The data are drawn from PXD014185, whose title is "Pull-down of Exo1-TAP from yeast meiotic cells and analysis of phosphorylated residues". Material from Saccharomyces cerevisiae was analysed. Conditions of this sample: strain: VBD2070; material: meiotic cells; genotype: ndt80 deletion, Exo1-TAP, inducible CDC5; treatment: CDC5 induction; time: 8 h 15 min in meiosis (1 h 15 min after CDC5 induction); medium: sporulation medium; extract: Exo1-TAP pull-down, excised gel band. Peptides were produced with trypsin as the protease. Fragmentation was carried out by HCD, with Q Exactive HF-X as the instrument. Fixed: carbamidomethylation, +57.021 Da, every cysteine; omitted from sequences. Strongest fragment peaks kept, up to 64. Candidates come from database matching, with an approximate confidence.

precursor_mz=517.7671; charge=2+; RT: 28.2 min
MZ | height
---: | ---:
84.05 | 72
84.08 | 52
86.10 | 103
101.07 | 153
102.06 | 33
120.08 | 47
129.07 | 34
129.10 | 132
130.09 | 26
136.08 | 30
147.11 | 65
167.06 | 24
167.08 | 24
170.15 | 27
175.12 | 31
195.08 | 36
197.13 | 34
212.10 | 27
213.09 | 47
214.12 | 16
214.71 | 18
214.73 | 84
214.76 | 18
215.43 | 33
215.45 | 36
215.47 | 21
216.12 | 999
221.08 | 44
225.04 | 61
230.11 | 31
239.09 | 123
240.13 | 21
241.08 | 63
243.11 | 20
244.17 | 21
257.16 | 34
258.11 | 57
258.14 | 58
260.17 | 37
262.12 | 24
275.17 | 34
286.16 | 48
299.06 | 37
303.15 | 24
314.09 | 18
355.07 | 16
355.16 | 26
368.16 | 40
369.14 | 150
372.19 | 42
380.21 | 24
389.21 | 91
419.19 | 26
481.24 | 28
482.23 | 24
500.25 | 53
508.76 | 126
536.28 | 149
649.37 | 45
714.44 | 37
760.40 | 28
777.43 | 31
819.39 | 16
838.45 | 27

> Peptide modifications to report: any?
The answer is no.

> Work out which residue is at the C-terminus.
K, that is, lysine.

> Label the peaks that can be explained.
147.11 y1 +K
275.17 y2 +Q
389.21 y3 +N
536.28 y4 +F
649.37 y5 +I
777.43 y6 +Q
258.11 b2 +QE
129.10 y1-H2O
130.09 y1-NH3
257.16 y2-H2O
258.14 y2-NH3
372.19 y3-NH3
760.40 y6-NH3
241.08 b2-NH3
368.16 b3-H2O
369.14 b3-NH3
481.24 b4-H2O
101.07 a1
230.11 a2
508.76 p-H2O²⁺
84.05 immonium E-H2O
84.08 immonium K-NH3
86.10 immonium L/I
102.06 immonium E
120.08 immonium F

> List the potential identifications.
QEQIFNQK
Probability: 0.99